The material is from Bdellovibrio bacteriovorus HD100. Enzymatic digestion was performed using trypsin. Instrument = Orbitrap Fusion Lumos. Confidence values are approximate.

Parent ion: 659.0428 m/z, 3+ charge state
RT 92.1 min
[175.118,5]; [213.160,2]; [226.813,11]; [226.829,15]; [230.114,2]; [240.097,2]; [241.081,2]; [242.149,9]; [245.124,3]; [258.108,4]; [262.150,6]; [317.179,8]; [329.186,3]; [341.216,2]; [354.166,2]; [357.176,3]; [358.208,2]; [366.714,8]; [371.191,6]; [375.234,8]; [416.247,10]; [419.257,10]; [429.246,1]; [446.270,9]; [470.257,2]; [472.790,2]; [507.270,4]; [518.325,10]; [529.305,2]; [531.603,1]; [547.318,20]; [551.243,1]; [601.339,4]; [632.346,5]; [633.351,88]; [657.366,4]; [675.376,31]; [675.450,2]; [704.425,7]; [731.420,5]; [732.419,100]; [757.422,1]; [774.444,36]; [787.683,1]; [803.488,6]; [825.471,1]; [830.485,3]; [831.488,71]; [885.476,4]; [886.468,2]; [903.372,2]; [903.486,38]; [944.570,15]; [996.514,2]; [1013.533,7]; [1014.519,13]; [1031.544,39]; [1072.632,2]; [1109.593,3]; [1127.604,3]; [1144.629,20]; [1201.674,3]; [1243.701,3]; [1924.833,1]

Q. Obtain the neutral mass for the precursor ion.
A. The expression (m/z − 1.00728) × 3 evaluates to 1974.107 Da.

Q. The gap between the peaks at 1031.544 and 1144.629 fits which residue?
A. The observed gap, 113.085, agrees with the residue mass of leucine or isoleucine (L/I), 113.084.

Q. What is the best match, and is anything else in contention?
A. [+304.2071]-NVDVVLQEVQTALSR
Conf.: almost certain
Alternative assignments: none in contention

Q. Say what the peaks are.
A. 175.118 y1, 262.150 y2, 375.234 y3, 446.270 y4, 547.318 y5, 675.376 y6, 774.444 y7, 903.486 y8, 1031.544 y9, 1144.629 y10, 1243.701 y11, 419.257 b1, 518.325 b2, 633.351 b3, 732.419 b4, 831.488 b5, 944.570 b6, 1072.632 b7, 1201.674 b8, 245.124 y2-NH3, 358.208 y3-NH3, 429.246 y4-NH3, 529.305 y5-H2O, 657.366 y6-H2O, 329.186 y6-H2O++, 757.422 y7-NH3, 885.476 y8-H2O, 886.468 y8-NH3, 1013.533 y9-H2O, 1014.519 y9-NH3, 507.270 y9-H2O++, 1127.604 y10-NH3, 704.425 a4, 803.488 a5, 213.160 internal VL, 230.114 internal QT, 240.097 internal QE-H2O, 242.149 internal LQ, 258.108 internal QE, 341.216 internal VLQ, 357.176 internal QEV, 371.191 internal LQE, 470.257 internal VLQE

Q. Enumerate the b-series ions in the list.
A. b1, b2, b3, b4, b5, b6, b7 and b8.

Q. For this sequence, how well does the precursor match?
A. Taking 659.0430 as the calculated m/z, the error equals -0.2 ppm.

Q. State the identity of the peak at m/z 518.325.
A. The annotation at m/z 518.325 is b2, which stands for the first 2 residues (NV), charge 1+.

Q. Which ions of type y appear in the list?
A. y1, y2, y3, y4, y5, y6, y7, y8, y9, y10 and y11.